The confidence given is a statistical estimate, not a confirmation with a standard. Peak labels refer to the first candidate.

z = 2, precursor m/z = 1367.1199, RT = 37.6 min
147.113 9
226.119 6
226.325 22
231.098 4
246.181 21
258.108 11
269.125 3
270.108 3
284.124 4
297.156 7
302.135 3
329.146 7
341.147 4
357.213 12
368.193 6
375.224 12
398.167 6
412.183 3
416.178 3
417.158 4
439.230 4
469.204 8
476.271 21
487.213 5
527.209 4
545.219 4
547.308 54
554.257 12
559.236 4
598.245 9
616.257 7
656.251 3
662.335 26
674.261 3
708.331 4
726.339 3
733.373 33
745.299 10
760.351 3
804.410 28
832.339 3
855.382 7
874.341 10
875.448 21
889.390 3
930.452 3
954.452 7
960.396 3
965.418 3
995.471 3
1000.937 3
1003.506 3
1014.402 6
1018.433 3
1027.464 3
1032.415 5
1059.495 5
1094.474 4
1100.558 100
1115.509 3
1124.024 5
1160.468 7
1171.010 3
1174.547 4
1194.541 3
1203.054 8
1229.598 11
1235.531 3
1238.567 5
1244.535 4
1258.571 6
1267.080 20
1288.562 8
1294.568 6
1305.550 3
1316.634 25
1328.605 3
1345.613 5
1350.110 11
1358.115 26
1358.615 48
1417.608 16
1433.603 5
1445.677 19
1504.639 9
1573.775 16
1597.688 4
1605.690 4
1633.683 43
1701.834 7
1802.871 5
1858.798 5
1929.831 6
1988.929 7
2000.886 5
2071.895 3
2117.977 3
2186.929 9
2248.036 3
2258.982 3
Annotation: 1100.558 = y11; 547.308 = y5; 1358.615 = parent-17(2+); 1633.683 = b16; 733.373 = y7; 804.410 = y8; 1358.115 = parent-18(2+); 662.335 = y6; 1316.634 = y13; 476.271 = y4; 246.181 = y2; 875.448 = y9; 1267.080 = y25(2+); 1445.677 = y14; 1573.775 = y15; 1417.608 = b14; 357.213 = y3-18; 554.257 = PQAAAD internal; 375.224 = y3; 258.108 = b3; 1229.598 = y12; 745.299 = b8; 874.341 = b9; 1504.639 = b15; 598.245 = b7-18; 2186.929 = b22; 147.113 = y1; 469.204 = b6-18; 1203.054 = y23(2+); 1288.562 = b13; 1160.468 = b12; 1701.834 = y16; 616.257 = b7; 1988.929 = y19; 297.156 = PQA internal; 329.146 = b4; 368.193 = PQAA internal; 1929.831 = b19; 1014.402 = b11-18; 226.119 = PQ internal; 1258.571 = y25-17(2+); 487.213 = b6; 1238.567 = y24(2+); 1032.415 = b11; 1858.798 = b18; 1059.495 = y20(2+); 1124.024 = y21(2+); 1802.871 = y17; 417.158 = GTEE internal; 231.098 = TE internal; 284.124 = ATE-18 internal; 439.230 = PQAAA internal; 1174.547 = y22(2+); 1244.535 = b25(2+); 1605.690 = a16; 1235.531 = b25-18(2+); 1194.541 = y23-17(2+); 1003.506 = y10; 416.178 = EGTQ internal; 930.452 = y18(2+); 302.135 = ATE internal; 1115.509 = y21-17(2+); 965.418 = b19(2+); 2071.895 = b21; 1000.937 = b20(2+); 2117.977 = y20; 1171.010 = b24-18(2+)
Interpretation: AEGAGTEEEGTQKESEPQAAADATEVK
Confidence in the match: 0.99
Elemental formula: C110H177N31O50
Precursor error: -0.3 ppm
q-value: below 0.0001
Source protein: Brain acid soluble protein 1 (Basp1, Q05175)

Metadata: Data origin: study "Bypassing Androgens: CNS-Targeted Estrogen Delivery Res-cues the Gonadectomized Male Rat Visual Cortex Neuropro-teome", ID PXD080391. The biological source of the sample is Rattus norvegicus. Sample conditions: strain: Brown Norway; material: visual cortex. Peptides were generated by digestion with trypsin. Data were collected on Orbitrap Exploris 480.